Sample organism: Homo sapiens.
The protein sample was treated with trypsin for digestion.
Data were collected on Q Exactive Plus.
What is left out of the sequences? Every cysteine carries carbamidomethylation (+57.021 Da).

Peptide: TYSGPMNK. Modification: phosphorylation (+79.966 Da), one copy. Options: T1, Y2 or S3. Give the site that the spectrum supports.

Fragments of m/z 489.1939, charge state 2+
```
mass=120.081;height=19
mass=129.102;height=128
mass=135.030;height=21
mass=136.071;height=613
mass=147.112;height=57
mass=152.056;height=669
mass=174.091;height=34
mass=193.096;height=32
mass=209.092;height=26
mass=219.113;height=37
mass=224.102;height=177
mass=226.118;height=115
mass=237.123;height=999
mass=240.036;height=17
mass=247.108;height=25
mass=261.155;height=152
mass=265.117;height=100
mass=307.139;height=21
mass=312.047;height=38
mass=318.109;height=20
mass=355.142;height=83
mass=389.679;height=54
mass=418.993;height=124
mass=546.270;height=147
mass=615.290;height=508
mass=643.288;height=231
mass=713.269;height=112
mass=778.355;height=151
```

b2 at 265.117 and y6 at 713.269 will fit S3 but will not fit Y2. b2 at 265.117 and y6 at 713.269: consistent with S3, not with T1. The site is S3, and the peptide is written TYS[Phospho]GPMNK.

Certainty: 99%
Peak identities: a2 = 237.123, y6-98 = 615.290, y2 = 261.155, y7-98 = 778.355, y5 = 546.270, y1-18 = 129.102, y6 = 713.269, b2 = 265.117, y1 = 147.112, y7-98^2 = 389.679, b2-18 = 247.108